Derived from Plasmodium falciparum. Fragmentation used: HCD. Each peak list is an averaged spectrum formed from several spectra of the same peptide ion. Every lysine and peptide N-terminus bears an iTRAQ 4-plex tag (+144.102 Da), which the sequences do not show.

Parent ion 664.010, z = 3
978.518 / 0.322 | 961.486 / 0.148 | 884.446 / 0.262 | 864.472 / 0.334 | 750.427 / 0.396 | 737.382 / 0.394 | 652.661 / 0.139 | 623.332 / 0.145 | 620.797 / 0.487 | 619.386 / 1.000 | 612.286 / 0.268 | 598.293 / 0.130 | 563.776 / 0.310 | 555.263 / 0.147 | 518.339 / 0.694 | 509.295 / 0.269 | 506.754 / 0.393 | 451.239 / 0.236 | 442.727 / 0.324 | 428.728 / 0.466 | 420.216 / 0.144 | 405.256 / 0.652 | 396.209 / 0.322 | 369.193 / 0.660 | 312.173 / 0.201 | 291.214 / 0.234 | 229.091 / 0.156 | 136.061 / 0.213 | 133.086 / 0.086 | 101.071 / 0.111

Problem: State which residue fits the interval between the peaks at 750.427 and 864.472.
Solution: The gap is 114.045, which matches asparagine (N), residue mass 114.043.

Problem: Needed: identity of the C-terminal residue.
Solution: Lysine, symbol K.

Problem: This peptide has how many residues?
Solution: The peptide is 14 residues long.

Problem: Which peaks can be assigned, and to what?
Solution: 291.214 y1 +K; 405.256 y2 +N; 518.339 y3 +L; 619.386 y4 +T; 750.427 y5 +M; 864.472 y6 +N; 978.518 y7 +N; 396.209 b2 +NH; 509.295 b3 +I; 623.332 b4 +N; 312.173 b4 2+; 737.382 b5 +N; 369.193 b5 2+; 884.446 b6 +F; 442.727 b6 2+; 506.754 b7 2+ +Q; 563.776 b8 2+ +N; 620.797 b9 2+ +N; 961.486 y7-NH3; 555.263 b8-NH3 2+; 612.286 b9-NH3 2+; 229.091 internal NN; 101.071 Q immonium

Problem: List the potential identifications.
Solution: {"NHINNFQNNMTLNK": "99%"}